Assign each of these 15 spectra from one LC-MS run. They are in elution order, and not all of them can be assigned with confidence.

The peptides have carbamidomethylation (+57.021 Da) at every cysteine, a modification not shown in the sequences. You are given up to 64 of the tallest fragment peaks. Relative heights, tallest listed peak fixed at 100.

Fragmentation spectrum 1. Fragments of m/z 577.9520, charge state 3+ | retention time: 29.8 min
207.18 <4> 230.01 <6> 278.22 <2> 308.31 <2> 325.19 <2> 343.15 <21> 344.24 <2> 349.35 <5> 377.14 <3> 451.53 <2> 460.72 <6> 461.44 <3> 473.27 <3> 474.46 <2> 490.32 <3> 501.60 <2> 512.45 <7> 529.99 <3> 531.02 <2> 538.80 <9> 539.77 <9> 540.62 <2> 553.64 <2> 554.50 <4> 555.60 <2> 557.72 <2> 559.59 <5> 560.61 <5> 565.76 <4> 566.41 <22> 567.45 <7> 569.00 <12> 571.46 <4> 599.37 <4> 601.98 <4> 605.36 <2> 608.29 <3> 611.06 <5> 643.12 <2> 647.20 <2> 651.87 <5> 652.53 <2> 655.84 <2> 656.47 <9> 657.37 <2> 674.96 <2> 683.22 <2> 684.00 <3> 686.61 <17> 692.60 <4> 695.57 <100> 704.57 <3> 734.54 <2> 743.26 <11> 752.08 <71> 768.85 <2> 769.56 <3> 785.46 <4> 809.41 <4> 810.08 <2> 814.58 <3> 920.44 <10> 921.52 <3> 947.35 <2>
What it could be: {"NDISSHPPVEGSYAPR(+6)": 0.99}
Explained intensity: 63%
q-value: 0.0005
Peak annotations: {"y3": 349.35, "y4": 512.45, "y5": 599.37, "y6": 656.47, "y7": 785.46, "y10^2+": 539.77, "y12^2+": 651.87, "y13^2+": 695.57, "y14^2+": 752.08, "b2": 230.01, "b3": 343.15, "b10^2+": 538.80, "b12^2+": 611.06, "b13^2+": 692.60, "y13-H2O^2+": 686.61, "y14-H2O^2+ or y14-NH3^2+": 743.26, "y6 M+1": 657.37}

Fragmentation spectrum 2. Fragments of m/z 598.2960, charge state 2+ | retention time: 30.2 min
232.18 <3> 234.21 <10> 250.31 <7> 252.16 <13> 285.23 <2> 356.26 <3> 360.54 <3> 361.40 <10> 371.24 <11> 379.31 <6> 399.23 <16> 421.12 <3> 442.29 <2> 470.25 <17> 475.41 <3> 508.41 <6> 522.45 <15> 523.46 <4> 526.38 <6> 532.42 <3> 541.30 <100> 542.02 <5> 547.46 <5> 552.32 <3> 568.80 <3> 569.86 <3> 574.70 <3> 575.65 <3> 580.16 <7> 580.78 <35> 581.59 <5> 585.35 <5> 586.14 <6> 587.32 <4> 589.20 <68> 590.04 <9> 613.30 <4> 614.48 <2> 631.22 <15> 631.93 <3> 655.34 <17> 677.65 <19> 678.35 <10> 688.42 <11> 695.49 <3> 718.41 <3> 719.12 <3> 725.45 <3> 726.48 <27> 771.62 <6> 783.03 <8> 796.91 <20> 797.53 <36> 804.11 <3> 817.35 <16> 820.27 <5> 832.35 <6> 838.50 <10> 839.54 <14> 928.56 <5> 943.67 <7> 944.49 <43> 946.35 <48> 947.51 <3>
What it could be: {"GGHFAAFEEPK(+6)": 0.99}
Explained intensity: 63%
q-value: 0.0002
Peak annotations: {"y2": 250.31, "y3": 379.31, "y4": 508.41, "y5": 655.34, "y6": 726.48, "y7": 797.53, "y8": 944.49, "y10^2+": 569.86, "b3": 252.16, "b4": 399.23, "b5": 470.25, "b6": 541.30, "b7": 688.42, "b8": 817.35, "b9": 946.35, "b10^2+": 522.45, "y2-H2O": 232.18, "b3-H2O": 234.21, "a4": 371.24, "a5": 442.29, "prec-H2O^2+": 589.20, "b9 M+1": 947.51}

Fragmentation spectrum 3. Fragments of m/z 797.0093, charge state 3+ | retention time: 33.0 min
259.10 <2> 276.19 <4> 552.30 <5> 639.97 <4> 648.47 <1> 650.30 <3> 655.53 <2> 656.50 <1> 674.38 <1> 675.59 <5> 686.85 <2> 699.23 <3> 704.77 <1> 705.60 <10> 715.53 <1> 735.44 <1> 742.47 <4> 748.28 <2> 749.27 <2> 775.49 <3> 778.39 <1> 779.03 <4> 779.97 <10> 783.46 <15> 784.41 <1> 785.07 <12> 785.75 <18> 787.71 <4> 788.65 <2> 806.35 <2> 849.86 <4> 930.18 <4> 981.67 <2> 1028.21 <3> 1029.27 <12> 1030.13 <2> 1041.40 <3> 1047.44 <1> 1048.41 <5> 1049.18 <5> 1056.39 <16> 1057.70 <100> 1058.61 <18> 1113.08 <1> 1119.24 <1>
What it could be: {"FQGPTCETCQTCLGVCAEHK(+6)": 0.90}
Explained intensity: 59%
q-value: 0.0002
Peak annotations: {"y5": 650.30, "y13^2+": 785.75, "y14^2+": 849.86, "y15^2+": 930.18, "y17^2+": 1029.27, "y18^2+": 1057.70, "y18^3+": 705.60, "y19^3+": 748.28, "b2": 276.19, "y18-H2O^2+": 1048.41, "b13-H2O^2+": 783.46, "b18-H2O^2+": 1041.40}

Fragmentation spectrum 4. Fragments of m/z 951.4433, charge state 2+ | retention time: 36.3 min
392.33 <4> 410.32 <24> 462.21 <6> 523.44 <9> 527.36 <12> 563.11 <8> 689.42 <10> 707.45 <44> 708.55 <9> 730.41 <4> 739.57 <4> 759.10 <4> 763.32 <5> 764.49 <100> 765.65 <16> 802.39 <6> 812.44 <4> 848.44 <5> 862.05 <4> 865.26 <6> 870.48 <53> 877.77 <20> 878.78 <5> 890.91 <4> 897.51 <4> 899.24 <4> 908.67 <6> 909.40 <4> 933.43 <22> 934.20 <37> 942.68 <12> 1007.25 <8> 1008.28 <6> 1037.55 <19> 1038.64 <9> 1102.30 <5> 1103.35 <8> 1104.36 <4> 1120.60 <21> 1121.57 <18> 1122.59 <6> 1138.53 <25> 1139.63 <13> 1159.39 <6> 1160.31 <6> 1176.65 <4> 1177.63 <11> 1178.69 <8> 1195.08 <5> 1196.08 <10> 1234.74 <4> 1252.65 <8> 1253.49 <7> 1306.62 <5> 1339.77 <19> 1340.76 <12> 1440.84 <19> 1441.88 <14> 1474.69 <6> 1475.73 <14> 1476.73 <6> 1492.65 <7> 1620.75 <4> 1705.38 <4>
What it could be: {"SCDVTSNTCLGPSIQTR(+6)": 0.99}
Explained intensity: 65%
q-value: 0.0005
Peak annotations: {"y3": 410.32, "y4": 523.44, "y6": 707.45, "y7": 764.49, "y8": 877.77, "y9": 1037.55, "y11": 1252.65, "y12": 1339.77, "y13": 1440.84, "b4": 462.21, "b5": 563.11, "b8": 865.26, "b10": 1138.53, "b14": 1492.65, "b15": 1620.75, "y3-H2O": 392.33, "y6-H2O": 689.42, "y11-H2O": 1234.74, "b8-NH3": 848.44, "b11-H2O": 1177.63, "b14-H2O": 1474.69, "b14-NH3": 1475.73, "b10-H2O or y10-H2O": 1120.60, "prec-H2O^2+": 942.68, "y6 M+1": 708.55, "y7 M+1": 765.65, "y8 M+1": 878.78, "y9 M+1": 1038.64, "b10 M+1": 1139.63, "b11-H2O M+1": 1178.69, "y11 M+1": 1253.49, "y12 M+1": 1340.76, "y13 M+1": 1441.88, "b14-NH3 M+1": 1476.73}

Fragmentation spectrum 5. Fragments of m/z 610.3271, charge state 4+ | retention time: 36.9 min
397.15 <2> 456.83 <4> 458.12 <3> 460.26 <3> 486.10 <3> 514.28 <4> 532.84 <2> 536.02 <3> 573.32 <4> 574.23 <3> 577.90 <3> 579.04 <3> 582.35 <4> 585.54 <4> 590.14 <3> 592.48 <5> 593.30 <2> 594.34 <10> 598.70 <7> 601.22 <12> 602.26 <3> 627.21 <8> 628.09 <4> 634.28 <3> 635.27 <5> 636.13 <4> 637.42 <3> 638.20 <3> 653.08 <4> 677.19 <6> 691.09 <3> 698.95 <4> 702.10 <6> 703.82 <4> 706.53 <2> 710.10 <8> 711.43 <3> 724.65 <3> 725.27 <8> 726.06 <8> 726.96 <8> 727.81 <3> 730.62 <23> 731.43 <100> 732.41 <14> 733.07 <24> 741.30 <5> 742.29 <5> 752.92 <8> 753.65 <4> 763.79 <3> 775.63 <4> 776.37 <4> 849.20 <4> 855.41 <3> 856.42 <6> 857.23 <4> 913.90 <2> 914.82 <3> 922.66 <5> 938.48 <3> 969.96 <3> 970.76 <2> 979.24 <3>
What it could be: {"IK(+6)PHLM(ox)SQEVPEDWDK(+6)QPVK(+6)": 0.95}
Explained intensity: 28%
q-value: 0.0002
Peak annotations: {"y10^2+": 627.21, "y18^3+": 731.43, "y5-NH3": 594.34}

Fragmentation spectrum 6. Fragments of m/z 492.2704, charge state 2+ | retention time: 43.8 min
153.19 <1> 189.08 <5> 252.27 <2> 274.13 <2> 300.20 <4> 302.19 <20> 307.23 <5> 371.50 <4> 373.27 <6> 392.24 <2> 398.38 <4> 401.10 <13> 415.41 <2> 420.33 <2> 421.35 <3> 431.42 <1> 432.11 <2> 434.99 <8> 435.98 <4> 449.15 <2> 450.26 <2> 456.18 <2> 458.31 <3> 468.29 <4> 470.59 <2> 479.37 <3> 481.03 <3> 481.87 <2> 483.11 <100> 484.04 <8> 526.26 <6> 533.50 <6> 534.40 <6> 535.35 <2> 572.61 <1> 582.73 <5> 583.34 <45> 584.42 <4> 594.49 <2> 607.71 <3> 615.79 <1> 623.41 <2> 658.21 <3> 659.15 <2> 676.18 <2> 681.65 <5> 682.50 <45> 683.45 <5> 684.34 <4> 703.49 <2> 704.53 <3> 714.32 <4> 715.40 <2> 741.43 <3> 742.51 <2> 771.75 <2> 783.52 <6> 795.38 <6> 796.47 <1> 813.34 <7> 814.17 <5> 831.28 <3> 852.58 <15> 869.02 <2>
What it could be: {"MGIVGPEFK(+6)": 0.99}
Explained intensity: 67%
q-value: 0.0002
Peak annotations: {"y1": 153.19, "y2": 300.20, "y4": 526.26, "y5": 583.34, "y6": 682.50, "y7": 795.38, "y8": 852.58, "b2": 189.08, "b3": 302.19, "b4": 401.10, "b5": 458.31, "b8": 831.28, "b8-H2O": 813.34, "a3": 274.13, "prec-H2O^2+": 483.11, "y5 M+1": 584.42, "y6 M+1": 683.45, "y7 M+1": 796.47, "b8-H2O M+1": 814.17}

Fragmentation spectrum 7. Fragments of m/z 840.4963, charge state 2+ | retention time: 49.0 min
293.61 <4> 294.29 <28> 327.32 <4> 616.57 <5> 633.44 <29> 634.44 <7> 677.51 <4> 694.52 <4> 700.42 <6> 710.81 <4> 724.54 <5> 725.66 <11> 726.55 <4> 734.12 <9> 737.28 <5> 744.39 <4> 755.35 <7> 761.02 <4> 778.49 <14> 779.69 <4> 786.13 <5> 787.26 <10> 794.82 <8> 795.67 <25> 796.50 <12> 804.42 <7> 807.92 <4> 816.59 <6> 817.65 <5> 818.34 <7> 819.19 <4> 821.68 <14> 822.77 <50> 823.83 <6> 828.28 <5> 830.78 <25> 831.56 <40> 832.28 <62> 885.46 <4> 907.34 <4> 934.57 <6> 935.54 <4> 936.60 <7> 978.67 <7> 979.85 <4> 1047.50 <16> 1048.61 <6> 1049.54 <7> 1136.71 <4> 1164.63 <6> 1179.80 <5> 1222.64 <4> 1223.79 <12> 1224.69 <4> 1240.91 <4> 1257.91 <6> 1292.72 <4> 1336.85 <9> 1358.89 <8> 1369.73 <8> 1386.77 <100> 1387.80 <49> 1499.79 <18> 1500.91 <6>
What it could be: {"NVILSSAAER(+6)PLEIR(+6)": 0.99}
Explained intensity: 56%
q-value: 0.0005
Peak annotations: {"y2": 294.29, "y5": 633.44, "y6": 795.67, "y12^2+": 677.51, "y13^2+": 734.12, "b3": 327.32, "b9": 885.46, "b10": 1047.50, "b12": 1257.91, "b13": 1386.77, "b14": 1499.79, "y6-NH3": 778.49, "y8-NH3": 978.67, "y9-NH3": 1049.54, "y10-NH3": 1136.71, "y11-H2O": 1222.64, "y11-NH3": 1223.79, "y12-NH3": 1336.85, "b13-NH3": 1369.73, "prec-H2O^2+": 831.56, "y5 M+1": 634.44, "y6 M+1": 796.50, "y8-NH3 M+1": 979.85, "y11-NH3 M+1": 1224.69, "b13 M+1": 1387.80, "b14 M+1": 1500.91}

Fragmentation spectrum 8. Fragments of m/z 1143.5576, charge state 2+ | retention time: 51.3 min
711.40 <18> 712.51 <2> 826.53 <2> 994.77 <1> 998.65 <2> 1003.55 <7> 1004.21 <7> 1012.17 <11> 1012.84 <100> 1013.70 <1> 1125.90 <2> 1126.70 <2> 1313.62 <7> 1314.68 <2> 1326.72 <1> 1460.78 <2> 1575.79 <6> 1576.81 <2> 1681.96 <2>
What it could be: {"YVPGTSGPSNTVQTADPFTGAGR(+6)": 0.90}
Explained intensity: 82%
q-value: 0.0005
Peak annotations: {"y7": 711.40, "y8": 826.53, "y10": 998.65, "y11": 1126.70, "y13": 1326.72, "y17": 1681.96, "y21^2+": 1012.84, "b15": 1460.78, "b16": 1575.79, "y21-H2O^2+": 1003.55, "y7 M+1": 712.51, "b16 M+1": 1576.81}

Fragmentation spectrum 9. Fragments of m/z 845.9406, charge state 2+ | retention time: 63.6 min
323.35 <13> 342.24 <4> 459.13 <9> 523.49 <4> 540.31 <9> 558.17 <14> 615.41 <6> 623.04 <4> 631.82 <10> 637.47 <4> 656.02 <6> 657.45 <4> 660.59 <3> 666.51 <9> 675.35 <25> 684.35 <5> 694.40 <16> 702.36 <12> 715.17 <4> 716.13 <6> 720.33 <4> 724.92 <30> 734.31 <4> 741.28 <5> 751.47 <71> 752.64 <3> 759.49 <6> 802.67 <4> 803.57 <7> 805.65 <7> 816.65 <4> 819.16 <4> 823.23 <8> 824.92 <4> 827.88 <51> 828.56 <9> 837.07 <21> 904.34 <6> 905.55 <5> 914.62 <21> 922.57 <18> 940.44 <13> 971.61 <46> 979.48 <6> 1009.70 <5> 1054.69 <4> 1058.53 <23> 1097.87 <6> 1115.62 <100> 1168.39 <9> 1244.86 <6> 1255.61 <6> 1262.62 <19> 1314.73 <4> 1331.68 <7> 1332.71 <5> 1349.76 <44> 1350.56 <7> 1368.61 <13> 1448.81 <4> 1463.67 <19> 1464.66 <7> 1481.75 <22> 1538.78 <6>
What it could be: {"EIVSFGSGYGGNSLLGK(+6)": 0.99}
Explained intensity: 74%
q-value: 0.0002
Peak annotations: {"y3": 323.35, "y5": 523.49, "y6": 637.47, "y7": 694.40, "y8": 751.47, "y9": 914.62, "y10": 971.61, "y11": 1058.53, "y12": 1115.62, "y13": 1262.62, "y13^2+": 631.82, "y14": 1349.76, "y14^2+": 675.35, "y15": 1448.81, "y15^2+": 724.92, "b3": 342.24, "b7": 720.33, "b9": 940.44, "b13": 1255.61, "b14": 1368.61, "b15": 1481.75, "b16": 1538.78, "y14-H2O": 1331.68, "y14-H2O^2+": 666.51, "b6-H2O": 615.41, "b7-H2O": 702.36, "b8-H2O": 759.49, "b9-H2O": 922.57, "b10-H2O": 979.48, "b15-H2O": 1463.67, "b5-H2O or y12^2+": 558.17, "prec-H2O^2+": 837.07, "y8 M+1": 752.64}

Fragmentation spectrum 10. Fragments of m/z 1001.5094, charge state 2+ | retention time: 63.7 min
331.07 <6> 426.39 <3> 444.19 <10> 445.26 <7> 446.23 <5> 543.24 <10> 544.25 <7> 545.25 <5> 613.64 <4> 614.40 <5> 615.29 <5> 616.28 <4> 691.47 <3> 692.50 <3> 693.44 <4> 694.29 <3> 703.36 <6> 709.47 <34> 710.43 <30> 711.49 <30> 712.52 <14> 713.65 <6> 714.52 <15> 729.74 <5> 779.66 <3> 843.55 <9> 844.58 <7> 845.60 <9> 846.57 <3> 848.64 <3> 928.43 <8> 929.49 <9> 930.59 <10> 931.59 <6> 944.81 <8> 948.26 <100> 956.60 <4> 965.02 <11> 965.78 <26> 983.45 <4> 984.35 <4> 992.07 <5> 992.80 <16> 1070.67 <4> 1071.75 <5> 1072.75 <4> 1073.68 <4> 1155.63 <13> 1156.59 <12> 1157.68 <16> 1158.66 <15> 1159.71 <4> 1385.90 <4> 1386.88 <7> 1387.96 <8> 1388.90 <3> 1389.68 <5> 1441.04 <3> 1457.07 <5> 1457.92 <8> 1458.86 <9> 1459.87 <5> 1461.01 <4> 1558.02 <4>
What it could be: no peptide assigned

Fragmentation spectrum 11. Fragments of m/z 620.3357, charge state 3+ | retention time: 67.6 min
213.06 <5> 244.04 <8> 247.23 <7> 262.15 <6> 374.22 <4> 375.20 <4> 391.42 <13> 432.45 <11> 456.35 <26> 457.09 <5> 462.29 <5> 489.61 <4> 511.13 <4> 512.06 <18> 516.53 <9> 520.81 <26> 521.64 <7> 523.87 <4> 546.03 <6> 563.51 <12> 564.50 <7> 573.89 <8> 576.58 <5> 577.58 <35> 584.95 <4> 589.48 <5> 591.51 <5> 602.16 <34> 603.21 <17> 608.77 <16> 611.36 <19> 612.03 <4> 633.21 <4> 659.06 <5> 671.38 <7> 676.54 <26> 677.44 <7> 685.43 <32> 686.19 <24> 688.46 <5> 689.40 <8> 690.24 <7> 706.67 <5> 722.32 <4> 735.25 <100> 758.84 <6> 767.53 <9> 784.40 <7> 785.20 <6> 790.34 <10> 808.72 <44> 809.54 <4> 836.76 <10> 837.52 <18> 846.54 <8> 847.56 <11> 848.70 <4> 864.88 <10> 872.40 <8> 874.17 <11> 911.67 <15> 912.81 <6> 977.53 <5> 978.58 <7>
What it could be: {"WGFVESLEPAQVVHVR(+6)": 0.99}
Explained intensity: 47%
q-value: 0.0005
Peak annotations: {"y4": 516.53, "y8": 911.67, "y8^2+": 456.35, "y9^2+": 520.81, "y10^2+": 577.58, "y12^2+": 685.43, "y13^2+": 735.25, "y14^2+": 808.72, "b2": 244.04, "b3": 391.42, "y9-H2O^2+": 512.06, "y12-H2O^2+": 676.54, "b6-H2O": 688.46, "y8 M+1": 912.81}

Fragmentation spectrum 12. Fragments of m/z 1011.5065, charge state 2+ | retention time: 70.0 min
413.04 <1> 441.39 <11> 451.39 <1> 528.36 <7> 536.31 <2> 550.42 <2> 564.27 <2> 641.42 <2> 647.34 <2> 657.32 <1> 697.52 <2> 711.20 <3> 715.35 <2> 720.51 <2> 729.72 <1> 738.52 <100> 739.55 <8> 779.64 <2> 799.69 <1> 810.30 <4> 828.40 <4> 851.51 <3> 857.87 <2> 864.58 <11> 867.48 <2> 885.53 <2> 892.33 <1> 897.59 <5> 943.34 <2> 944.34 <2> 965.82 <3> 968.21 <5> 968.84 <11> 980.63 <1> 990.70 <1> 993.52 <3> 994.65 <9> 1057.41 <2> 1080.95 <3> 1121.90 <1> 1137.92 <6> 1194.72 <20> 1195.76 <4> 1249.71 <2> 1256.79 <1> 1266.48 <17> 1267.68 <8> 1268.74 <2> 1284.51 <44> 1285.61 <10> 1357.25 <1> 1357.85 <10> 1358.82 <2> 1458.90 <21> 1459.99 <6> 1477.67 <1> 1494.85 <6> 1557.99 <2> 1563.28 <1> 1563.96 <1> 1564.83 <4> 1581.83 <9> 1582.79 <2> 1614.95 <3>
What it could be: {"YMIGVTYGGDNIPLSPYR(+6)": 0.99}
Explained intensity: 72%
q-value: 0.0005
Peak annotations: {"y3": 441.39, "y4": 528.36, "y5": 641.42, "y6": 738.52, "y7": 851.51, "y8": 965.82, "y11": 1194.72, "y12": 1357.85, "y13": 1458.90, "y14": 1557.99, "y15": 1614.95, "y16^2+": 864.58, "b7": 828.40, "b8": 885.53, "b12": 1284.51, "b14": 1494.85, "b15": 1581.83, "b6-H2O": 647.34, "b15-NH3": 1564.83, "a5": 536.31, "y6 M+1": 739.55, "y11 M+1": 1195.76, "b12 M+1": 1285.61, "y12 M+1": 1358.82, "y13 M+1": 1459.99, "b15 M+1": 1582.79}

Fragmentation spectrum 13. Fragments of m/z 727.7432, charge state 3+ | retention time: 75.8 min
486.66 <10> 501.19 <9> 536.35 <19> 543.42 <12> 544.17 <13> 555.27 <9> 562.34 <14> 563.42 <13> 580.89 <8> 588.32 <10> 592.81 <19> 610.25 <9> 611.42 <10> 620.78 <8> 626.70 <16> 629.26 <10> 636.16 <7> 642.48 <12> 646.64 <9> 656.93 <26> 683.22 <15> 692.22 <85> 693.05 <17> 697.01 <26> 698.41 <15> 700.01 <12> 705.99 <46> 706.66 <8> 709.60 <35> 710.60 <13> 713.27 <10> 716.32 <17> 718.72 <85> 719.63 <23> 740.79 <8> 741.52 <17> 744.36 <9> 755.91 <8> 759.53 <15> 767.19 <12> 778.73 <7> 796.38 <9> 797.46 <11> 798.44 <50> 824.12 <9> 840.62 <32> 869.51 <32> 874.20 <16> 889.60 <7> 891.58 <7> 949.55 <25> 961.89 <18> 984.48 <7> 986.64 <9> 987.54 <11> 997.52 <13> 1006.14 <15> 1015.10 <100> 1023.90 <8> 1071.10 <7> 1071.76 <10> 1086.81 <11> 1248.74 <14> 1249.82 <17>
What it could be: {"NPAFK(+6)PVLVVIQAGDDNLMK(+6)": 0.90}
Explained intensity: 33%
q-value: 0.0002
Peak annotations: {"y6": 741.52, "y7": 798.44, "y8": 869.51, "y9": 997.52, "b10": 1071.76, "b12^2+": 656.93, "b13^2+": 692.22, "b15^2+": 778.73, "b18^2+": 949.55, "b19^2+": 1015.10, "b10^2+ or a5": 536.35}

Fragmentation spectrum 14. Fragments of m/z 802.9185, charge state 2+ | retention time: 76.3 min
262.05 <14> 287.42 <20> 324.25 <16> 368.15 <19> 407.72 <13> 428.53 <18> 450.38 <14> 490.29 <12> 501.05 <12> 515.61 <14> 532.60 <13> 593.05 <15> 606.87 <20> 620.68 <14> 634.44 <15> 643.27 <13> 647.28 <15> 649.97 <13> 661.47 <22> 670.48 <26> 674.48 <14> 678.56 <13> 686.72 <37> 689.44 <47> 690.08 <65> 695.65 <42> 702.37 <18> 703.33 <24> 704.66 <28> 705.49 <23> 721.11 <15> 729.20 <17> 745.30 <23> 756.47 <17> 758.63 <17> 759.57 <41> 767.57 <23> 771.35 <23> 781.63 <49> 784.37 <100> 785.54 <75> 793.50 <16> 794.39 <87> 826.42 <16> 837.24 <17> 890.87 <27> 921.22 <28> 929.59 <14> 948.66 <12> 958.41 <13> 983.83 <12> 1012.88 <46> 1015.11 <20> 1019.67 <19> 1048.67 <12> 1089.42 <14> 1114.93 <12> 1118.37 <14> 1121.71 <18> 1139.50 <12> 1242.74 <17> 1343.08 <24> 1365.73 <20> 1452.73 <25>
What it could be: {"NFTTEQVTAM(ox)LLSK(+6)": 0.99}
Explained intensity: 21%
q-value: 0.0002
Peak annotations: {"y7": 785.54, "y9": 1012.88, "y11": 1242.74, "b2": 262.05, "b10": 1139.50, "b12": 1365.73, "b13": 1452.73, "b6-H2O": 703.33, "prec-H2O^2+": 794.39}

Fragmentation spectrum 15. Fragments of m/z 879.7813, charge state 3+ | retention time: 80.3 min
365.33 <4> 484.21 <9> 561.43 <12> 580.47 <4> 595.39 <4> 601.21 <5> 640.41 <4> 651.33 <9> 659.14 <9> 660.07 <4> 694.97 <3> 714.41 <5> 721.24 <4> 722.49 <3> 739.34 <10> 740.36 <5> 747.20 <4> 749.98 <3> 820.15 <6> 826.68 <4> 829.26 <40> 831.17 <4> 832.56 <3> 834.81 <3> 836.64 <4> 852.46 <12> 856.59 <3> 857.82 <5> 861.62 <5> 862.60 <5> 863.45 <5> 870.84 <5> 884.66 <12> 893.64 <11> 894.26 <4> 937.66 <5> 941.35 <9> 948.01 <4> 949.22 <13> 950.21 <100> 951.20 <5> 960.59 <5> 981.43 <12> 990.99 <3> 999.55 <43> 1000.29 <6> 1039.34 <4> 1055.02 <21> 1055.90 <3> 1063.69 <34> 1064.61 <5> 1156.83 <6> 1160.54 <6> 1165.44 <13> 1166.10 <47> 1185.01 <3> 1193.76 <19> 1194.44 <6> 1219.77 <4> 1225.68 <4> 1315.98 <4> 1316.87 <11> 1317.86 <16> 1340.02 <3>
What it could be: {"FCGFQVLEPQLVYSIGHTPPDAR(+6)": 0.99}
Explained intensity: 64%
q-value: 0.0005
Peak annotations: {"y5": 561.43, "y8": 856.59, "y11": 1219.77, "y15^2+": 829.26, "y16^2+": 893.64, "y17^2+": 950.21, "y18^2+": 999.55, "y19^2+": 1063.69, "y21^2+": 1166.10, "b3": 365.33, "b5": 640.41, "b6": 739.34, "b7": 852.46, "b8": 981.43, "b21^2+": 1193.76, "y16-H2O^2+": 884.66, "b6-H2O": 721.24, "a4": 484.21, "y17-H2O^2+ or y17-NH3^2+": 941.35, "y19-H2O^2+ or y19-NH3^2+": 1055.02, "b6 M+1": 740.36}

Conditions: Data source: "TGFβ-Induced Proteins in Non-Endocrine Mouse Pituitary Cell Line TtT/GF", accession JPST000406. The sample originates from Mus musculus. Sample details: strain: TtT/GF; material: cultured cells; silac mix: vehicle (light) and TGFβ (heavy); fraction: fraction 9. The peptides come from proteins digested with trypsin. Source instrument: LTQ Orbitrap. Fragment m/z values are accurate only to about 0.5.